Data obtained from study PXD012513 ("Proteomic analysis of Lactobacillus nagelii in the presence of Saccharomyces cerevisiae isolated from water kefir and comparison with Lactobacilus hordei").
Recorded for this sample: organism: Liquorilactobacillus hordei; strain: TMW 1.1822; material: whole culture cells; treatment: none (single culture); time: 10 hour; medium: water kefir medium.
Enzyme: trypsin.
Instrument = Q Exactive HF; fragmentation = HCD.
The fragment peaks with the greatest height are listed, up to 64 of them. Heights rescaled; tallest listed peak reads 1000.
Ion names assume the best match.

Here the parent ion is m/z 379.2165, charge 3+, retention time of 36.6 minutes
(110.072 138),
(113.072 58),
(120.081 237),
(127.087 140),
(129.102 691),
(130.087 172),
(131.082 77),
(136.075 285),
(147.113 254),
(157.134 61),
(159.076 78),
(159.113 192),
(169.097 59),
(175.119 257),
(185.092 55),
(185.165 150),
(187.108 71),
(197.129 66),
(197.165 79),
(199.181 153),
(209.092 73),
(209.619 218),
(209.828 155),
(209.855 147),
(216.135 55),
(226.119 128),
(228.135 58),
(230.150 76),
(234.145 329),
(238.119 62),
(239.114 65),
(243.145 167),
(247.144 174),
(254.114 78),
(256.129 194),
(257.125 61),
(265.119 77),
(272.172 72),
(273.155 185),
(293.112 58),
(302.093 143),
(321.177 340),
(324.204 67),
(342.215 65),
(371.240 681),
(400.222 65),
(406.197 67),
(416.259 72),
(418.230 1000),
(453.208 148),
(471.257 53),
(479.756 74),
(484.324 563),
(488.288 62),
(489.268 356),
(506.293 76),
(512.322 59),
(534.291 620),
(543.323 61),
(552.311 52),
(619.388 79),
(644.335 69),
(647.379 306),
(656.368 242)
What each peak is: 129.102 y1-H2O+ | 130.087 y1-NH3+ | 136.075 imm. Y | 147.113 y1+ | 209.619 y4++ | 216.135 y2-H2O+ | 234.145 y2+ | 238.119 int(APS-H2O) | 256.129 int(APS) | 321.177 y3+ | 400.222 y4-H2O+ | 406.197 int(IEY) | 418.230 y4+ | 471.257 y5-H2O+ | 489.268 y5+ | 534.291 b4+ | 647.379 b5+
Potential peptides:
* KIEYIAPSSK, probability 99%
Mods: none | Molecular formula: C52H86N12O16 | Mass error: -0.7 ppm | Explained intensity: 46% | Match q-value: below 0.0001 | Protein match: dTDP-4-dehydrorhamnose reductase (BSQ49_04025, A0A3Q8C941) | Residues: 23-32 | Measured neutral mass: 1134.628 Da | Order taken from the database: K1-Y4